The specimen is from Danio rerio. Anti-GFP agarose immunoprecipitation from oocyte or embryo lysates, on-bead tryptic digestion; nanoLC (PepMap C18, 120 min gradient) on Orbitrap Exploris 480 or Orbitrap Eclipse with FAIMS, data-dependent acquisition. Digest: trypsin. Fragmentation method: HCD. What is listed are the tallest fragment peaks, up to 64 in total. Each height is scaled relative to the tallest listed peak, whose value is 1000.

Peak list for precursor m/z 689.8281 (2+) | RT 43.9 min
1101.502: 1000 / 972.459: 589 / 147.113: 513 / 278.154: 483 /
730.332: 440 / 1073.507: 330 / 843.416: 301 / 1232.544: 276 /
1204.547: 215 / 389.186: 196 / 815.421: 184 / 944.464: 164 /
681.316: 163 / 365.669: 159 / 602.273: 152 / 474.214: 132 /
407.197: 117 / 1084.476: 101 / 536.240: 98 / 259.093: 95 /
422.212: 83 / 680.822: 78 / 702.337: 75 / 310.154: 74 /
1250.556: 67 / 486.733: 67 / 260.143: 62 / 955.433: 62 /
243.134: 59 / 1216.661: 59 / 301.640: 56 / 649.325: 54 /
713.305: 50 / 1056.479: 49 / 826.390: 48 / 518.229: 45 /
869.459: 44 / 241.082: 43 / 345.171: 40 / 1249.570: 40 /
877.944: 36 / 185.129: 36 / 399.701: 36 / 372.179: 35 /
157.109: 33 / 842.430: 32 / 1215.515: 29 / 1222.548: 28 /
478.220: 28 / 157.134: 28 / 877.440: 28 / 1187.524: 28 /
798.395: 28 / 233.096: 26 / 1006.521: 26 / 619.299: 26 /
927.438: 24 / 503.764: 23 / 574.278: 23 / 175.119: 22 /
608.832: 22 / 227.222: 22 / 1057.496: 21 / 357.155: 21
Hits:
  RGMEQQLEEMK, probability 99%
Elemental formula: C55H95N17O20S2; Monoisotopic mass: 1377.6381 Da; Mass error: +2.6 ppm; Share of listed intensity explained: 89%; Bond coverage: 9 of 10; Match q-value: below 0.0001; Protein match: Myosin-9a isoform X1 (myh9a, A0A8M2BD16); Order taken from the database: G2-M3
Ion assignments:
1101.502: 1000 <b9> / 972.459: 589 <b8> / 147.113: 513 <y1> / 278.154: 483 <y2> /
730.332: 440 <b6> / 1073.507: 330 <a9> / 843.416: 301 <b7> / 1232.544: 276 <b10> /
1204.547: 215 <y10-H2O> / 389.186: 196 <y3-H2O> / 815.421: 184 <a7> / 944.464: 164 <a8> /
681.316: 163 <prec-NH3++> / 365.669: 159 <b6++> / 602.273: 152 <b5> / 474.214: 132 <b4> /
407.197: 117 <y3> / 1084.476: 101 <b9-NH3> / 536.240: 98 <y4> / 259.093: 95 <int EE> /
422.212: 83 <b7++> / 680.822: 78 <prec-H2O++> / 702.337: 75 <a6> / 310.154: 74 <n/a> /
1250.556: 67 <n/a> / 486.733: 67 <b8++> / 260.143: 62 <y2-H2O> / 955.433: 62 <b8-NH3> /
243.134: 59 <int LE> / 1216.661: 59 <n/a> / 301.640: 56 <b5++> / 649.325: 54 <y5> /
713.305: 50 <b6-NH3> / 1056.479: 49 <n/a> / 826.390: 48 <b7-NH3> / 518.229: 45 <y4-H2O> /
869.459: 44 <n/a> / 241.082: 43 <int EE-H2O> / 345.171: 40 <b3> / 1249.570: 40 <n/a> /
877.944: 36 <n/a> / 185.129: 36 <n/a> / 399.701: 36 <n/a> / 372.179: 35 <int LEE> /
157.109: 33 <n/a> / 842.430: 32 <n/a> / 1215.515: 29 <b10-NH3> / 1222.548: 28 <y10> /
478.220: 28 <b8-NH3++> / 157.134: 28 <n/a> / 877.440: 28 <n/a> / 1187.524: 28 <n/a> /
798.395: 28 <n/a> / 233.096: 26 <n/a> / 1006.521: 26 <n/a> / 619.299: 26 <n/a> /
927.438: 24 <n/a> / 503.764: 23 <n/a> / 574.278: 23 <a5> / 175.119: 22 <n/a> /
608.832: 22 <n/a> / 227.222: 22 <n/a> / 1057.496: 21 <n/a> / 357.155: 21 <b6-NH3++>